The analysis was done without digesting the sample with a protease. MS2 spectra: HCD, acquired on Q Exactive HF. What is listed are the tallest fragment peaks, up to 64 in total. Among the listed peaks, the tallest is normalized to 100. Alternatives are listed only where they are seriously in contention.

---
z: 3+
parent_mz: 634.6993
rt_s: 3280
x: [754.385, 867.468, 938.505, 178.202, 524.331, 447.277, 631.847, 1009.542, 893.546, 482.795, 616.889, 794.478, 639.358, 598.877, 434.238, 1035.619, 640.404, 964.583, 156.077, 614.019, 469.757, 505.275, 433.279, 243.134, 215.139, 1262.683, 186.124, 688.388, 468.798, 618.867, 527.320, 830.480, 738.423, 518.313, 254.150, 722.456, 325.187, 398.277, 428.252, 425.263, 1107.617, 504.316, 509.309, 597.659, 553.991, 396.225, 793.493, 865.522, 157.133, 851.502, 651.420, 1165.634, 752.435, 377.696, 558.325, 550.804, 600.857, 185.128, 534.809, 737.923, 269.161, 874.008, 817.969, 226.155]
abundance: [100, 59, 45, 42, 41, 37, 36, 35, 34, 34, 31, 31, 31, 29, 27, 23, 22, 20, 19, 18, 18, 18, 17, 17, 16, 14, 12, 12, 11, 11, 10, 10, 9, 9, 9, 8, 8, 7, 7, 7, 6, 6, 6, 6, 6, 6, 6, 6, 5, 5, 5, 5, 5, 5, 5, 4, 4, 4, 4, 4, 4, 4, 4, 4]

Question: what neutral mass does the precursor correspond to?
Mass (neutral) 1901.076 Da, computed as (m/z − 1.00728) × 3.

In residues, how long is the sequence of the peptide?
It contains 18 residues.

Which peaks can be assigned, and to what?
- y(1), 156.077
- y(2), 269.161
- y(3), 425.263
- y(4), 524.331
- y(5), 639.358
- y(6), 754.385
- y(6)++, 377.696
- y(7), 867.468
- y(7)++, 434.238
- y(8), 938.505
- y(8)++, 469.757
- y(9), 1009.542
- y(9)++, 505.275
- y(11), 1165.634
- y(12), 1262.683
- y(12)++, 631.847
- y(13)++, 688.388
- y(14)++, 737.923
- y(16)++, 830.480
- y(16)+++, 553.991
- b(2), 243.134
- b(4), 428.252
- b(5), 527.320
- b(6), 640.404
- b(8), 794.478
- b(9), 893.546
- b(9)++, 447.277
- b(10), 964.583
- b(10)++, 482.795
- b(11), 1035.619
- b(11)++, 518.313
- b(17)++, 874.008
- b(5)-H2O, 509.309
- a(2), 215.139
- internal AL-CO, 157.133
- internal AL, 185.128
- internal GK, 186.124
- internal PGV, 254.150
- internal PGVA, 325.187
- internal PGVAA, 396.225
- internal GKVL, 398.277

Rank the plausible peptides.
LEGKVLPGVAALDDVRIH
Probability correct: 0.99